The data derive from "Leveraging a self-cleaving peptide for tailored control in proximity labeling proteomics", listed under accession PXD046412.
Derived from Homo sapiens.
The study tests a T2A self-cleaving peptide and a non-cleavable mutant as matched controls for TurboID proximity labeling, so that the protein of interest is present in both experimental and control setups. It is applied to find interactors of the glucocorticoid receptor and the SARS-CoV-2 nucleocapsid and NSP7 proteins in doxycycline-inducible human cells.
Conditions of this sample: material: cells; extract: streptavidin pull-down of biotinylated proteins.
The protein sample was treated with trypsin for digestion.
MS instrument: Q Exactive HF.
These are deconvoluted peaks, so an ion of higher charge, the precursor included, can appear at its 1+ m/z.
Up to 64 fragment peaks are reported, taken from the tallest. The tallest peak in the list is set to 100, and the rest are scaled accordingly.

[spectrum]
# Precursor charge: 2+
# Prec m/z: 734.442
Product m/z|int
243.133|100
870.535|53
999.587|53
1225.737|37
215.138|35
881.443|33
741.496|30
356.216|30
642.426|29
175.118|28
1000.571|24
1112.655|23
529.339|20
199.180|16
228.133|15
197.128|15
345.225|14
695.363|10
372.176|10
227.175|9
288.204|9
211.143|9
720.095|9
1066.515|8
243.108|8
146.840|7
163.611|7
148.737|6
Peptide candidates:
1. LELLEEVLALGLR [0.99]
Intensity explained: 77%; Cleavages seen: 10 of 12; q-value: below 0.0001; Source protein: Radical S-adenosyl methionine domain-containing protein 1, mitochondrial (RSAD1, Q9HA92); Protein's organism: Homo sapiens; Measured neutral mass: 1466.869 Da
Peak labels:
y(1): 175.118
y(2): 288.204
y(3): 345.225
y(5): 529.339
y(6): 642.426
y(7): 741.496
y(8): 870.535
y(9): 999.587
y(10): 1112.655
y(11): 1225.737
b(2): 243.133
b(3): 356.216
a(2): 215.138
int. LL-28: 199.180
int. LL: 227.175
int. LEE: 372.176